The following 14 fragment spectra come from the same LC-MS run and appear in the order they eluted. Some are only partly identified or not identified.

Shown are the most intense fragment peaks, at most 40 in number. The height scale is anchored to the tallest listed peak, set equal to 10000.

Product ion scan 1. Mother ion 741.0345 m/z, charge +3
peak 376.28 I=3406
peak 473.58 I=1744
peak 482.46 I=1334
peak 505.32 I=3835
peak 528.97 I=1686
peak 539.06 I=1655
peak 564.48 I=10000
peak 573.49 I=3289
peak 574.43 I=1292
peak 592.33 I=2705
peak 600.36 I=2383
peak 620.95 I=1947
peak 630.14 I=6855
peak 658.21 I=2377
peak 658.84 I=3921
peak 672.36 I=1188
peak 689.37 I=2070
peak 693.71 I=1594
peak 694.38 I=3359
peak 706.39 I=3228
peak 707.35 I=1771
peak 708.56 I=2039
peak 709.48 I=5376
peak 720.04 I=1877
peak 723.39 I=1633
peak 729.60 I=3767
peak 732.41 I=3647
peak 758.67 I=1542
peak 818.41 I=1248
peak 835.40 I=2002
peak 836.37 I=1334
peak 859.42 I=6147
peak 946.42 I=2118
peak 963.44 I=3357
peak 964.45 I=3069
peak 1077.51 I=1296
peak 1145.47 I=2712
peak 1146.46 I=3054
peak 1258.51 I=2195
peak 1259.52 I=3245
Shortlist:
#1 (tmt)-DTPEN(deam)GETAIGAENSEK(tmt)	95%
Chemical formula: C86[13C]8H151N21[15N]2O38 | Share of listed intensity explained: 58% | Protein: Formin-binding protein 4 (FNBP4, Q8N3X1)
Fragment assignments: 564.48 -> b9-H2O^2 | 630.14 -> b10^2 | 505.32 -> y2 | 376.28 -> y1 | 963.44 -> y7 | 573.49 -> b9^2 | 706.39 -> y4 | 1145.47 -> b9 | 592.33 -> y3 | 658.21 -> b11^2 | 1258.51 -> b10 | 946.42 -> y7-NH3 | 689.37 -> y11^2 or y4-NH3 | 835.40 -> y5 | 620.95 -> b10-H2O^2 | 707.35 -> y4+i | 528.97 -> b8-H2O^2 | 539.06 -> y8^2 | 693.71 -> b12^2 | 758.67 -> b13^2 | 482.46 -> y7^2 | 836.37 -> y5+i | 818.41 -> y5-NH3 | 672.36 -> b4

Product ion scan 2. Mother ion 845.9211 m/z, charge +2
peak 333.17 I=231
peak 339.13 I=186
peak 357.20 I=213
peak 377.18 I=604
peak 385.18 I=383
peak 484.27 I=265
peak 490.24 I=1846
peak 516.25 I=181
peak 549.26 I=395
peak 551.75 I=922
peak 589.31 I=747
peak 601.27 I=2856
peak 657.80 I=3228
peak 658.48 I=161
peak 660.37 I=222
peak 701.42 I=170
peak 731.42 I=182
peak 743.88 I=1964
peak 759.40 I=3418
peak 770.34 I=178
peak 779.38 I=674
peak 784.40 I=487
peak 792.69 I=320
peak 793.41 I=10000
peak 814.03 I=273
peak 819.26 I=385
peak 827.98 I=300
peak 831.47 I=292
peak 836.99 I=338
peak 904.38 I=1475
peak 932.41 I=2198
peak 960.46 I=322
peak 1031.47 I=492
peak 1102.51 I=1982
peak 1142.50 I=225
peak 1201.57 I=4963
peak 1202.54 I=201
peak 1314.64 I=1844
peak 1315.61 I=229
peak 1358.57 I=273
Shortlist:
#1 (tmt)-EENTQEAAVLN(deam)GVS	85%
Chemical formula: C67[13C]4H116N17[15N]O29 | Share of listed intensity explained: 36% | Protein: RNA-binding protein FXR1 (FXR1, P51114)
Fragment assignments: 1201.57 -> b9 | 932.41 -> a6 | 1102.51 -> b8 | 490.24 -> y5 | 1314.64 -> b10 | 589.31 -> y6 | 377.18 -> y4 | 1031.47 -> b7 | 836.99 -> precursor-H2O^2 | 960.46 -> b6 | 831.47 -> b5 | 660.37 -> y7 | 1202.54 -> b9+i | 731.42 -> y8

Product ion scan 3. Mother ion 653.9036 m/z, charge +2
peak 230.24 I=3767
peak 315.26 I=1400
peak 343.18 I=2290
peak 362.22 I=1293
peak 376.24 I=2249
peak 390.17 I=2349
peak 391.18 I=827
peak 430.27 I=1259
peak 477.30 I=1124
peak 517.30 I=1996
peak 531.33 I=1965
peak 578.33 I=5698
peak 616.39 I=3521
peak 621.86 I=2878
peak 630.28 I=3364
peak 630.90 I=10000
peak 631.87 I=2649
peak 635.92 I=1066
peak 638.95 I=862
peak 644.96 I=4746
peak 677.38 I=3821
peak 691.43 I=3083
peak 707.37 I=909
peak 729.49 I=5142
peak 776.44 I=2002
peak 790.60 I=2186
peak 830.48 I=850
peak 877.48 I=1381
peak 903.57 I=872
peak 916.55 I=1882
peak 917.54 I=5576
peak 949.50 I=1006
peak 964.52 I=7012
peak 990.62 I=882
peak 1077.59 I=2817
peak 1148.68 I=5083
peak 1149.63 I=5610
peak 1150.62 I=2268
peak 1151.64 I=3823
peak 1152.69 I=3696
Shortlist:
#1 (tmt)-ISTVVS(fo)SK(tmt)	55%
#2 (tmt)-ISTVVSS(fo)K(tmt)	35%
Too few site-determining ions to place the modification firmly.
Protein: Signal recognition particle 14 kDa protein (SRP14, P37108)
Fragment assignments (best match): 964.52 -> y7 | 578.33 -> y3 | 729.49 -> b5 | 644.96 -> precursor-H2O^2 | 677.38 -> y4 | 630.28 -> b4 | 343.18 -> b1 | 376.24 -> y1 | 776.44 -> y5 | 531.33 -> b3 | 315.26 -> a1 | 877.48 -> y6 | 430.27 -> b2

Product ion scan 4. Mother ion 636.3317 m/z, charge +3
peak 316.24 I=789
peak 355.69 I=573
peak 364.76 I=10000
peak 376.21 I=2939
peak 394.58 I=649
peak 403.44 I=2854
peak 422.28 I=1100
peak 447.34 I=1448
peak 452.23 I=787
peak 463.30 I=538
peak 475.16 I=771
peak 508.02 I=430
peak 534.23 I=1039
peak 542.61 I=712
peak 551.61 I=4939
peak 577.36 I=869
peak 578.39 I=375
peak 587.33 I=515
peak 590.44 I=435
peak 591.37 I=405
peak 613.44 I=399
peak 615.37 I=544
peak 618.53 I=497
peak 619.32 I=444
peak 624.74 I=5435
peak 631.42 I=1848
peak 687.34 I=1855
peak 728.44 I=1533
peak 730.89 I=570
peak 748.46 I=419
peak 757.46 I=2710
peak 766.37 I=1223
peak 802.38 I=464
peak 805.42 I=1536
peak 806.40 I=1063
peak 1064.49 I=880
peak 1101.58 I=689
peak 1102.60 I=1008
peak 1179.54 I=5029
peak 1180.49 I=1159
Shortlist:
#1 (tmt)-GEATVS(fo)FDDPPSAK(tmt)	75%
#2 (tmt)-GEAT(fo)VSFDDPPSAK(tmt)	15%
Too few site-determining ions to place the modification firmly.
Fragment assignments (best match): 364.76 -> y5^2 | 1179.54 -> b9 | 376.21 -> y1 | 757.46 -> b13-H2O^2 | 687.34 -> b5 or b11^2 | 631.42 -> y4 | 728.44 -> y5 | 447.34 -> y2 | 766.37 -> b13^2 | 1180.49 -> b9+i | 422.28 -> y6^2 | 534.23 -> y3 | 1064.49 -> b8 | 316.24 -> y4^2 | 475.16 -> b7^2 | 730.89 -> b12^2 | 802.38 -> b6 | 590.44 -> b9^2 | 613.44 -> y4-H2O

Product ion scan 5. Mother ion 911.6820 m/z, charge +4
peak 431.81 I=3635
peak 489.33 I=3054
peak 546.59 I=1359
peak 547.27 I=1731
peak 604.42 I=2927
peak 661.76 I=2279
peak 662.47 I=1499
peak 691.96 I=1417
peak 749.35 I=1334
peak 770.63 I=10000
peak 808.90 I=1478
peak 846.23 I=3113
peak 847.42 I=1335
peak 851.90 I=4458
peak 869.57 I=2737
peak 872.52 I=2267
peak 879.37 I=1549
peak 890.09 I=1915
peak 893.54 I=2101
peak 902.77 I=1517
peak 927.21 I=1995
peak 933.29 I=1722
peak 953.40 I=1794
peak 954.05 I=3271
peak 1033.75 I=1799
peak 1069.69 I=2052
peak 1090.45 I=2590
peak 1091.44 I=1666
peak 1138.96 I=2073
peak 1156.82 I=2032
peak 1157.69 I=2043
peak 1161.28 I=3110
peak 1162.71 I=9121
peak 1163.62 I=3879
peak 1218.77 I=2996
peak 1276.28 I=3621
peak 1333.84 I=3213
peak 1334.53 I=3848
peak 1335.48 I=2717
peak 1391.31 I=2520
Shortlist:
#1 (tmt)-WEGEDEDEDVK(tmt)DNWDDDDDEK(tmt)K(tmt) via the M+1 peak	99%
Chemical formula: C144[13C]16H236N32[15N]4O60 | Share of listed intensity explained: 60% | Protein: Eukaryotic translation initiation factor 3 subunit J (EIF3J, O75822)
Fragment assignments: 770.63 -> y13^3 | 851.90 -> y15^3 | 1334.53 -> b9 or y16^2 | 431.81 -> y3^2 | 1276.28 -> b17^2 | 1333.84 -> b18^2 | 846.23 -> b5 | 1161.28 -> b15^2 | 489.33 -> y4^2 | 1218.77 -> b16^2 | 604.42 -> y6^2 | 869.57 -> y10^2 | 1090.45 -> b7 | 1391.31 -> b19^2 | 661.76 -> y7^2 | 927.21 -> y11^2 | 1033.75 -> y20^3 | 953.40 -> b12^2 | 933.29 -> y17^3 | 1091.44 -> b7+i | 808.90 -> y14^3 | 847.42 -> b5+i

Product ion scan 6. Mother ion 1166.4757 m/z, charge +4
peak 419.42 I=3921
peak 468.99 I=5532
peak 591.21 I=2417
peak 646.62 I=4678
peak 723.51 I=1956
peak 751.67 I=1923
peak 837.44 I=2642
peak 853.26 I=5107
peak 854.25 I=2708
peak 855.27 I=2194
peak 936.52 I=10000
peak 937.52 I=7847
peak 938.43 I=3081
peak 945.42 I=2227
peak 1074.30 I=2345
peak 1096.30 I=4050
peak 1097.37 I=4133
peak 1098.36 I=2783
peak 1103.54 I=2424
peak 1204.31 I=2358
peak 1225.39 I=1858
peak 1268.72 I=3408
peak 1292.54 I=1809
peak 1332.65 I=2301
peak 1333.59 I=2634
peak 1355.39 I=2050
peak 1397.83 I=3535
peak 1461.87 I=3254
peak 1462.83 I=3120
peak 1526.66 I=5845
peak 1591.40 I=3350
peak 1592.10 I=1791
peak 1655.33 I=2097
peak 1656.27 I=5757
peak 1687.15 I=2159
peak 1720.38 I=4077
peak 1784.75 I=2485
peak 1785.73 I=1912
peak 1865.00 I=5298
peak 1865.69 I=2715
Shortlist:
#1 (tmt)-HSGLVN(deam)VPEEPIEEEEEEEEEEEEEEEEDQDM(ox)DADDR	45%
#2 (tmt)-HSGLVNVPEEPIEEEEEEEEEEEEEEEEDQDM(ox)DADDR via the M+1 peak	10%
Either deamidation, or the instrument picked a heavier isotope.
Fragment assignments (best match): 1526.66 -> b24^2 | 853.26 -> y7 | 646.62 -> b10^2 | 1096.30 -> y9 | 1461.87 -> b23^2 | 854.25 -> y7+i | 1784.75 -> b28^2 | 591.21 -> y5 | 1074.30 -> b17^2 | 1332.65 -> b21^2 | 945.42 -> b15^2 | 1655.33 -> b26^2 | 723.51 -> b5 | 1225.39 -> y10 | 1292.54 -> b10

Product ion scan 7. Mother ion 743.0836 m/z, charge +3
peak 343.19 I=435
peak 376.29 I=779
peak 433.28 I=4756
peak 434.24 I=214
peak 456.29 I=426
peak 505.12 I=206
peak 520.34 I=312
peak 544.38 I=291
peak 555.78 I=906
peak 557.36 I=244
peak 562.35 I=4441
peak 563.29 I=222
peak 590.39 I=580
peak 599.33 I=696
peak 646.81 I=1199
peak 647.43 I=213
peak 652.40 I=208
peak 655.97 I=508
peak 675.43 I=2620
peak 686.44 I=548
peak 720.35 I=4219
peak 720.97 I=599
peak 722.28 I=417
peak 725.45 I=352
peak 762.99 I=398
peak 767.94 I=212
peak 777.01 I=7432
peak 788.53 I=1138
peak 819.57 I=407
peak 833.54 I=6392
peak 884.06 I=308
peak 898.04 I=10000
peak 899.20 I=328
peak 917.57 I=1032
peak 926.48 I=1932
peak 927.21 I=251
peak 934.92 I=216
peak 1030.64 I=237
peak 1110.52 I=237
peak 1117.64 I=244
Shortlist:
#1 (tmt)-VSHVS(fo)TGGGASLELLEGK(tmt)	40%
#2 (tmt)-VSHVST(fo)GGGASLELLEGK(tmt)	25%
#3 (tmt)-VS(fo)HVSTGGGASLELLEGK(tmt)	20%
Too few site-determining ions to place the modification firmly.
Fragment assignments (best match): 898.04 -> b16^2 | 777.01 -> b14^2 | 833.54 -> b15^2 | 433.28 -> y2 | 562.35 -> y3 | 720.35 -> b13^2 | 675.43 -> y4 | 926.48 -> b17^2 | 646.81 -> b12-H2O^2 | 788.53 -> y5 | 917.57 -> y6 | 555.78 -> b10^2 | 376.29 -> y1 | 599.33 -> b11^2 | 590.39 -> b11-H2O^2 | 655.97 -> b12^2 | 520.34 -> b9^2 | 544.38 -> y3-H2O | 1117.64 -> y8 | 1030.64 -> y7 | 1110.52 -> b10 | 563.29 -> y3+i | 434.24 -> y2+i | 767.94 -> b14-H2O^2 | 652.40 -> b4

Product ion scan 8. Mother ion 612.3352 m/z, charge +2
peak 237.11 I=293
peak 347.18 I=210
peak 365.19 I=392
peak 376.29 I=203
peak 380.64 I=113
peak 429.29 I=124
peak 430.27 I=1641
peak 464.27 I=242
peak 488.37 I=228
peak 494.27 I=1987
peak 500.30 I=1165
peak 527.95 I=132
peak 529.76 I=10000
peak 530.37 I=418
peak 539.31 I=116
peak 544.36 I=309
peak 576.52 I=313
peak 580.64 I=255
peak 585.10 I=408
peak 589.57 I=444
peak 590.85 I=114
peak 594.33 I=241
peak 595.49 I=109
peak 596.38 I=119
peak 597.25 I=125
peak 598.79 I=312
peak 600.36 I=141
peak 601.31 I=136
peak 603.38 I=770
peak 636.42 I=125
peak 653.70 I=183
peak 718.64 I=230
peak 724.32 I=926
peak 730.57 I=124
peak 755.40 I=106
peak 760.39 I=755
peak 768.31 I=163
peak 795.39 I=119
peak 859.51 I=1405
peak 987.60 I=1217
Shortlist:
#1 (tmt)-AGAAPYVQAF	99%
Chemical formula: C55[13C]4H87N12[15N]O15 | Share of listed intensity explained: 28% | Protein: Adenylyl cyclase-associated protein 1 (CAP1, Q01518)
Fragment assignments: 859.51 -> b7 | 987.60 -> b8 | 500.30 -> b4 | 724.32 -> y6 | 603.38 -> precursor-H2O^2 | 760.39 -> b6 | 365.19 -> y3 | 237.11 -> y2 | 464.27 -> y4 | 347.18 -> y3-H2O | 429.29 -> b3

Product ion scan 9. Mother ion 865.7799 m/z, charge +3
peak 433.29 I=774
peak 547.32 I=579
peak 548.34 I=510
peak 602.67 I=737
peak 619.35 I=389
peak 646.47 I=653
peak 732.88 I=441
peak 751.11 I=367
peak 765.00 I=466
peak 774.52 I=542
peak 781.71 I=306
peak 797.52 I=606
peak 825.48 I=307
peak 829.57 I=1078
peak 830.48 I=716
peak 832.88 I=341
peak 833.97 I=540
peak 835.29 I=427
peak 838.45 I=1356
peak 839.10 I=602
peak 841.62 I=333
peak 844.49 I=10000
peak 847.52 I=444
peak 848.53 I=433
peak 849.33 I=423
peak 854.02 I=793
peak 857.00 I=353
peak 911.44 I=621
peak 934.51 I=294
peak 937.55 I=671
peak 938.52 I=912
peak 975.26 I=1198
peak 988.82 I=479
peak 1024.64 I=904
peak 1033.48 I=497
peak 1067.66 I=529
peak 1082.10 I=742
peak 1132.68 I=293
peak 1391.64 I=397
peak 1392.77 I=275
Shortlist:
#1 (tmt)-EM(ox)IPFAVVGSDHEYQVN(deam)GK(tmt)	65%
#2 (tmt)-EM(ox)IPFAVVGSDHEYQ(deam)VNGK(tmt)	15%
Too few site-determining ions to place the modification firmly.
Fragment assignments (best match): 975.26 -> b15^2 | 829.57 -> b13^2 | 938.52 -> y6 | 1024.64 -> b16^2 | 433.29 -> y2 | 1082.10 -> b17^2 | 1067.66 -> y7 | 1033.48 -> b7 | 765.00 -> b12^2 | 1391.64 -> b11 | 619.35 -> b3 | 934.51 -> b6 | 1132.68 -> b8 | 1392.77 -> b11+i

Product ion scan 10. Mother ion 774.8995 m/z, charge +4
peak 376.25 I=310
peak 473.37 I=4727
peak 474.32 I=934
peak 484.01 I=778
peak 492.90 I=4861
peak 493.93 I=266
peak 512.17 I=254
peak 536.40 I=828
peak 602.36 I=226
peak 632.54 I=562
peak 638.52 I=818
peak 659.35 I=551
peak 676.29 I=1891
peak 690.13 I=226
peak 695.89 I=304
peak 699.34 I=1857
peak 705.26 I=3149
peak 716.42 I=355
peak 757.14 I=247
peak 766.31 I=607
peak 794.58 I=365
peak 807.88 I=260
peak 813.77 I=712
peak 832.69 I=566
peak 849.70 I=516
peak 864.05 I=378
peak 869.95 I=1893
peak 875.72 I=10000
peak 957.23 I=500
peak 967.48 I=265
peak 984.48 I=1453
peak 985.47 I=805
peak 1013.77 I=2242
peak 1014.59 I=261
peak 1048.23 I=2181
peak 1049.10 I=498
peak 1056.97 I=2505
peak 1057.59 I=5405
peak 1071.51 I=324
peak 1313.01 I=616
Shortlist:
#1 (tmt)-FN(deam)GGGHINHSIFWTNLSPNGGGEPK(tmt)	60%
#2 (tmt)-FNGGGHIN(deam)HSIFWTNLSPNGGGEPK(tmt)	15%
#3 (tmt)-FNGGGHINHSIFWTN(deam)LSPNGGGEPK(tmt)	10%
Too few site-determining ions to place the modification firmly.
Protein: Superoxide dismutase [Mn], mitochondrial (SOD2, P04179)
Fragment assignments (best match): 875.72 -> b23^3 | 492.90 -> y8^2 | 473.37 -> y2 | 705.26 -> b17^3 | 1056.97 -> b17^2 | 1013.77 -> b16^2 | 1048.23 -> b17-H2O^2 | 676.29 -> b16^3 | 984.48 -> y8 | 474.32 -> y2+i | 536.40 -> y9^2 | 638.52 -> b15^3 | 985.47 -> y8+i | 659.35 -> y4 | 849.70 -> b13^2 | 957.23 -> b15^2 | 716.42 -> y5 | 1071.51 -> y9 | 376.25 -> y1 | 602.36 -> y3

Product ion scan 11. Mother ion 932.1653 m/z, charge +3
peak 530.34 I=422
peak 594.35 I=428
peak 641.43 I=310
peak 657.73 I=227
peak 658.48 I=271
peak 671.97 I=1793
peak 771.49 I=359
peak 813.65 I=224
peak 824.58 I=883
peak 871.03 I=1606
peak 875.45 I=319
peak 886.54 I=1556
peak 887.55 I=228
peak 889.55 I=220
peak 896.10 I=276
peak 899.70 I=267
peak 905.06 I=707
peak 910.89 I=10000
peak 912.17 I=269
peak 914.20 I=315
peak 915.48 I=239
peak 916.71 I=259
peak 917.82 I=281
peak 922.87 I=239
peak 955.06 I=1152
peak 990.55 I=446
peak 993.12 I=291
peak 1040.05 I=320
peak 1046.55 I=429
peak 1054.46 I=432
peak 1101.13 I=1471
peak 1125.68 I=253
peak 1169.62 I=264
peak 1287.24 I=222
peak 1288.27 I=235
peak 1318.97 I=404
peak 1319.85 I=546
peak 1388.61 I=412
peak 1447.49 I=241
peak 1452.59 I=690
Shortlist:
#1 (tmt)-S(fo)SILLDVK(tmt)PWDDETDM(ox)AK(tmt)	45%
#2 (tmt)-SS(fo)ILLDVK(tmt)PWDDETDM(ox)AK(tmt)	45%
Too few site-determining ions to place the modification firmly.
Protein: Elongation factor 1-beta (EEF1B2, P24534)
Fragment assignments (best match): 671.97 -> b8^2 | 871.03 -> b11^2 | 886.54 -> b6 | 1101.13 -> b15^2 | 955.06 -> y12^2 | 1452.59 -> y10 | 1054.46 -> y7 | 594.35 -> y3 | 771.49 -> b5 | 993.12 -> b13^2 | 658.48 -> b4 | 1169.62 -> y8 | 1125.68 -> y15^2 | 887.55 -> b6+i | 813.65 -> b10^2

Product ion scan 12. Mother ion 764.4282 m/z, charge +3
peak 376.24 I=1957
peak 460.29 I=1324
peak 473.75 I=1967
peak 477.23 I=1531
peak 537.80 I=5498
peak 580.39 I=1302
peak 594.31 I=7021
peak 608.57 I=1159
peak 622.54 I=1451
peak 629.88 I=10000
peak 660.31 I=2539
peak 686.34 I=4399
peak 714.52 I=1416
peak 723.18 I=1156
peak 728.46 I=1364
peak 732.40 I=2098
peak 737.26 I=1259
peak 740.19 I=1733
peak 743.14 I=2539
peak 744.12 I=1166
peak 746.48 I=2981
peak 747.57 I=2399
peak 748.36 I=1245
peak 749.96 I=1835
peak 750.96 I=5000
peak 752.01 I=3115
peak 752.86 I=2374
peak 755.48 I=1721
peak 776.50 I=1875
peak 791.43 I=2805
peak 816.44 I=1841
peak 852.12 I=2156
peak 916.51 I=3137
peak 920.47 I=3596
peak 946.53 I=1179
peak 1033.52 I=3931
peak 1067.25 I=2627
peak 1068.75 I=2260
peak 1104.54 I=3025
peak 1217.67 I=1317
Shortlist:
#1 (tmt)-K(tmt)TQ(deam)EQLALEMAELTAR	95%
Chemical formula: C93[13C]8H173N23[15N]2O32S | Share of listed intensity explained: 59% | Protein: Moesin (MSN, P26038)
Fragment assignments: 629.88 -> b7^2 | 594.31 -> b6^2 | 537.80 -> b5^2 | 750.96 -> b9^2 | 686.34 -> b8^2 | 1033.52 -> y9 | 920.47 -> y8 | 916.51 -> b12^2 | 1104.54 -> y10 | 791.43 -> y7 | 660.31 -> y6 | 852.12 -> b11^2 | 473.75 -> b4^2 | 816.44 -> b10^2 | 460.29 -> y4 | 1217.67 -> y11 | 946.53 -> b4

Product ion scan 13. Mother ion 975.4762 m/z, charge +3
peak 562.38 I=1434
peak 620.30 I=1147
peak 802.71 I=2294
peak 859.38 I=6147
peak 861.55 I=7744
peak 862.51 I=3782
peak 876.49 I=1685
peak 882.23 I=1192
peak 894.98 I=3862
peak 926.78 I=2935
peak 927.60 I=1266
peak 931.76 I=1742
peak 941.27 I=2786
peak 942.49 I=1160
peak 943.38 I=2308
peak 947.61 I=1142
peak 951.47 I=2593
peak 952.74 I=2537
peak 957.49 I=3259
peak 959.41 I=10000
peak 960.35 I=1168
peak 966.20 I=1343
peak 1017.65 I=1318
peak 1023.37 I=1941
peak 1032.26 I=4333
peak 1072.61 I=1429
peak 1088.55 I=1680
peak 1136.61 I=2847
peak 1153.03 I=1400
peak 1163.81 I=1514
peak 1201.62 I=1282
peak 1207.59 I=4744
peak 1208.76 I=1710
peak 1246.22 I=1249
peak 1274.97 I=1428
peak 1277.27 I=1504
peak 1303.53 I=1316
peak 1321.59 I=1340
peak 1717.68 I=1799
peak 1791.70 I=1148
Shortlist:
#1 K(tmt)C(cam)GETAFIAPQC(cam)EMIPIEWVC(cam)R	98%
Chemical formula: C125[13C]4H203N32[15N]O36S4 | Share of listed intensity explained: 60% | Protein: Bifunctional phosphoribosylaminoimidazole carboxylase/phosphoribosylaminoimidazole succinocarboxamide synthetase (PAICS, P22234)
Fragment assignments: 959.41 -> y7 | 861.55 -> b13^2 | 859.38 -> y13^2 | 1207.59 -> b9 | 1032.26 -> b16^2 | 894.98 -> y14^2 | 926.78 -> b14^2 | 1136.61 -> b8 | 951.47 -> y15^2 | 1717.68 -> y13 | 1208.76 -> b9+i | 876.49 -> b6 | 1088.55 -> b17^2 | 1072.61 -> y8 | 1153.03 -> b18^2 | 1246.22 -> b19^2 | 960.35 -> y7+i | 620.30 -> y4

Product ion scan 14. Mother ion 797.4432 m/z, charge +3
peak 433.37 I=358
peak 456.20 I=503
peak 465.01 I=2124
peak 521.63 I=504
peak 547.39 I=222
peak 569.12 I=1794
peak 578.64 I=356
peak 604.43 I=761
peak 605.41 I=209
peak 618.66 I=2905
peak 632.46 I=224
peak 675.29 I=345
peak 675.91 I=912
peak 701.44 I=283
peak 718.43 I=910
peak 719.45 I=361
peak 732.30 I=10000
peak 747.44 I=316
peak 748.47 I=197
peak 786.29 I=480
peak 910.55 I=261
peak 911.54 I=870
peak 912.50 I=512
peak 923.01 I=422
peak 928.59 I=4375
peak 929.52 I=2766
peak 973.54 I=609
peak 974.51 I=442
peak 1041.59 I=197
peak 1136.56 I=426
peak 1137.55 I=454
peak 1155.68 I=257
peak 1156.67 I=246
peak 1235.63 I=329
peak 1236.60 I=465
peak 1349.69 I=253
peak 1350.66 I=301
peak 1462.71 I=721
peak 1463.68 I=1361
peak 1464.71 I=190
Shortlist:
#1 (tmt)-AFLAS(fo)PEYVNLPINGNGK(tmt)	85%
Chemical formula: C104[13C]8H174N24[15N]2O31 | Share of listed intensity explained: 77% | Protein: Glutathione S-transferase P (GSTP1, P09211)
Fragment assignments: 732.30 -> b11^2 | 928.59 -> y7 | 618.66 -> b9^2 | 929.52 -> y7+i | 465.01 -> y7^2 | 718.43 -> y5 | 911.54 -> y7-NH3 | 1462.71 -> b11 | 973.54 -> b7 | 912.50 -> y7-NH3+i | 974.51 -> b7+i | 1136.56 -> b8 | 433.37 -> y2 | 578.64 -> y9^2 | 675.29 -> b10^2 | 1235.63 -> b9 | 747.44 -> b5 | 701.44 -> y5-NH3 | 910.55 -> y7-H2O | 1155.68 -> y9 | 1349.69 -> b10 | 632.46 -> b4 | 547.39 -> y3 | 748.47 -> b5+i | 1041.59 -> y8

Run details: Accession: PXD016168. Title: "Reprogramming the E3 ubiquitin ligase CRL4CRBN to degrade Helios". The sample was obtained from Homo sapiens. Sample details: run type: fraction series; strain: Jurkat; material: cells; health: T-cell acute lymphoblastic leukemia cell line; time: 4 hours; tmt channels: vehicle (DMSO) x3, ALV1 1 µM, ALV2 1 µM; fraction: 1. The sample was digested using trypsin. Instrument: Orbitrap Fusion Lumos; fragmentation: CID. Fragment m/z values are accurate only to about 0.5.